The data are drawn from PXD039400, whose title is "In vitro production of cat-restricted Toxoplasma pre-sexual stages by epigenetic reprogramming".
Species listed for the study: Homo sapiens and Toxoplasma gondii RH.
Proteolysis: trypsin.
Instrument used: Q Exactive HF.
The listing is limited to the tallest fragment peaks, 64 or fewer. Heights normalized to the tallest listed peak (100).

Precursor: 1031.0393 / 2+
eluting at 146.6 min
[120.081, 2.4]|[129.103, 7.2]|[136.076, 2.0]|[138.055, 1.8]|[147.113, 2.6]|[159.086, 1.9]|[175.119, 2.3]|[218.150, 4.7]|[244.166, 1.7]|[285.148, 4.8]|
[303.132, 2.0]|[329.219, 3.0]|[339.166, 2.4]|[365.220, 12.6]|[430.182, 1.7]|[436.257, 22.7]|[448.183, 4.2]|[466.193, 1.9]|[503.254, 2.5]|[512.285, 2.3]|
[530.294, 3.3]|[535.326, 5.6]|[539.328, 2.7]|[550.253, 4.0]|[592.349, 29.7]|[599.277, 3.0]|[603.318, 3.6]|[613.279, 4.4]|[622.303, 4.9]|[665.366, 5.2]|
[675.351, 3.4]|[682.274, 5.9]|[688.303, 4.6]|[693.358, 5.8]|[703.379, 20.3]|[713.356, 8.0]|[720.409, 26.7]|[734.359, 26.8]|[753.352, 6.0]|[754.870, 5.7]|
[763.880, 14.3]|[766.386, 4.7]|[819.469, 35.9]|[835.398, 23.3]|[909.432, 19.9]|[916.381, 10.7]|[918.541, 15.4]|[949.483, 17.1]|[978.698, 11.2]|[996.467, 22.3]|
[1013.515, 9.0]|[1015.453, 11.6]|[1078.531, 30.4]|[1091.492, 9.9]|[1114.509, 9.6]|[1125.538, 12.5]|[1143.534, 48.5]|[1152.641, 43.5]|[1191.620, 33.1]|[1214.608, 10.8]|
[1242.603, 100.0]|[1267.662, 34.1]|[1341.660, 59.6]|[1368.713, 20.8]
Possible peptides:
#1 KVTGGSYTDSFVVQGVAFAK - 99%
Modified residues: none
Elemental formula: C94H145N23O29
Monoisotopic mass: 2060.0579 Da
Error: +3.0 ppm
Matched intensity: 70%
Bonds covered: 15 of 19
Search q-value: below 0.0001
From protein: T-complex protein 1 subunit eta (BN1205_054440, A0A125YFZ4)
Residues: 201-220
Precursor neutral mass: 2060.064 Da
Explained peaks:
y1	147.113
y2	218.150
y3	365.220
y4	436.257
y5	535.326
y6	592.349
y7	720.409
y8	819.469
y9	918.541
y11	1152.641
y12	1267.662
y13	1368.713
y14^2	766.386
b3	329.219
b6	530.294
b7	693.358
b9	909.432
b10	996.467
b11	1143.534
b12	1242.603
b13	1341.660
b15^2	763.880
y1-18	129.103
y7-17	703.379
b6-18	512.285
b7-18	675.351
b15-18^2	754.870
b19-17^2	949.483
a7	665.366
a12	1214.608
TGGS internal	303.132
imm F	120.081
imm Y	136.076